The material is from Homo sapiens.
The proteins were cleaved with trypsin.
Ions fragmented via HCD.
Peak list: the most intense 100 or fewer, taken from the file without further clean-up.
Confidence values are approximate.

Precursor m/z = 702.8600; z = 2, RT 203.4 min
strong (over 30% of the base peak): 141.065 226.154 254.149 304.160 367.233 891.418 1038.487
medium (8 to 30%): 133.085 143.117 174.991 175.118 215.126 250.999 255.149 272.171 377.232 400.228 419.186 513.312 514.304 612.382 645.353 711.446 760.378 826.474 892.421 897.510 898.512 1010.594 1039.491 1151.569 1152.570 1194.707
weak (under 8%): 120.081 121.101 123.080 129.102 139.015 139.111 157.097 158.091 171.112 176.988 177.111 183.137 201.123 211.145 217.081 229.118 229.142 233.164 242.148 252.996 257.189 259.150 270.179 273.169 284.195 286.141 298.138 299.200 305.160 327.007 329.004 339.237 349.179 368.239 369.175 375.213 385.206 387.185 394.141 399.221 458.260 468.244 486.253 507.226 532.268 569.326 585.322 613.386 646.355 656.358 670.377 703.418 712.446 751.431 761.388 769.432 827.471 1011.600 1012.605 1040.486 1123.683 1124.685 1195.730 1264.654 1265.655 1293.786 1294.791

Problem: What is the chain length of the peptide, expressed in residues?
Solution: The peptide has 11 residues.

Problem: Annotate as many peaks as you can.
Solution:
ion	m/z
y1	175.12
y2	304.16
y3	419.19
y4	532.27
y5	645.35
y7	891.42
y8	1038.49
y9	1151.57
y10	1264.65
b1	141.07
b2	254.15
b3	367.23
b4	514.30
y1-17	158.09
a2	226.15
a3	339.24
internal DL-28	201.12
internal DL	229.12
internal FMD	394.14
internal LFMD	507.23
imm F	120.08
y2 iso1	305.16
b3 iso1	368.24
y5 iso1	646.36
y7 iso1	892.42
y8 iso1	1039.49
y8 iso2	1040.49
y9 iso1	1152.57
y10 iso1	1265.66

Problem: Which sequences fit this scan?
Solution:
* [Carbamyl]-PLLFMDLLDER | secure

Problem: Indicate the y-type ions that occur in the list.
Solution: y1, y2, y3, y4, y5, y7, y8, y9 and y10.

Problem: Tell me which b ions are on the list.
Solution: b1, b2, b3 and b4.

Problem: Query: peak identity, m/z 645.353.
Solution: mz=645.353; ion=y5; description=the last 5 residues (LLDER), charge 1+

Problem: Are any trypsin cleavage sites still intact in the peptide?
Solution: No site was missed.